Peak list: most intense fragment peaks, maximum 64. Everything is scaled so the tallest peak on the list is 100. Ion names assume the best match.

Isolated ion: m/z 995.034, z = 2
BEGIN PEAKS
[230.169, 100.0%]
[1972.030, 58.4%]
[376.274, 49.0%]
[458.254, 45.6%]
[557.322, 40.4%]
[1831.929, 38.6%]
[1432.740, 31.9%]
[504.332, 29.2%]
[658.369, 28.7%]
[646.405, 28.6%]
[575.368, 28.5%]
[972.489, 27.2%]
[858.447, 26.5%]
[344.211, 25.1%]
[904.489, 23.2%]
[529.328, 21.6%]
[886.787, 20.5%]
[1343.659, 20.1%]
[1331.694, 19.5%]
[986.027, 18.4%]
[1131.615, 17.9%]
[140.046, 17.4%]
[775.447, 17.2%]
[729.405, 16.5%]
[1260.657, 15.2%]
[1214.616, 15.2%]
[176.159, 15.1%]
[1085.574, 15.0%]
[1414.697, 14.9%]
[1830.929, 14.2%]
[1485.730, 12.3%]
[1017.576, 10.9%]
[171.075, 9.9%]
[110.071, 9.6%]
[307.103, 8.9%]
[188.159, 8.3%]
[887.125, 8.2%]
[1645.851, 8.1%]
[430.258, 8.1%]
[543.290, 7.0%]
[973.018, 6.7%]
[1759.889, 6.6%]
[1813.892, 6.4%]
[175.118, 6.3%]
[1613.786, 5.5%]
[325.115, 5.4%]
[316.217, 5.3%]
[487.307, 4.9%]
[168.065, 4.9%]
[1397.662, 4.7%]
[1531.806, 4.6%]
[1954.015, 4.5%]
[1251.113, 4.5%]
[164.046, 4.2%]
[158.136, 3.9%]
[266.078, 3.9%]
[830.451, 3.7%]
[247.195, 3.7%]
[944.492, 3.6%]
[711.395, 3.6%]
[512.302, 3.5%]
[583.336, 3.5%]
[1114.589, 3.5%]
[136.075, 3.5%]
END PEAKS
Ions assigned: 376.27 -> y1; 504.33 -> y2; 575.37 -> y3; 646.41 -> y4; 775.45 -> y5; 904.49 -> y6; 1017.58 -> y7; 1131.62 -> y8; 1260.66 -> y9; 1331.69 -> y10; 1432.74 -> y11; 1531.81 -> y12; 1645.85 -> y13; 344.21 -> b1; 458.25 -> b2; 557.32 -> b3; 658.37 -> b4; 729.41 -> b5; 858.45 -> b6; 972.49 -> b7; 1085.57 -> b8; 1214.62 -> b9; 1343.66 -> b10; 1414.70 -> b11; 1485.73 -> b12; 1613.79 -> b13; 487.31 -> y2-NH3; 1114.59 -> y8-NH3; 711.40 -> b5-H2O; 1397.66 -> b11-NH3; 316.22 -> a1; 430.26 -> a2; 529.33 -> a3; 830.45 -> a6; 944.49 -> a7; 986.03 -> parent-H2O 2+; 230.17 -> tag ion
Suggested sequence: (tmt)-NNVTAENIEEAAQK(tmt)
Confidence: secure
Theoretical neutral mass: 1988.0580 Da | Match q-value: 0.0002 | Source protein: Double-strand break repair protein (NEMVEDRAFT_v1g245550, A7SIW1) | Taxon: Nematostella vectensis | Precursor neutral mass: 1988.053 Da | Order not shown by the fragments: none

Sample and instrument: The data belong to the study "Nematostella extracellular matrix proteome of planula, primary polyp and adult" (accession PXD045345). The specimen is from Nematostella vectensis. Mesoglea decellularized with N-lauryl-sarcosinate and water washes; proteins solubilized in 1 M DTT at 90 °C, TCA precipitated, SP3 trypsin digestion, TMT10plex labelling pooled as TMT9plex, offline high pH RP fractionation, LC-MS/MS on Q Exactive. The sample: material: decellularized mesoglea (extracellular matrix). Proteolysis was carried out with trypsin. The instrument used was Q Exactive.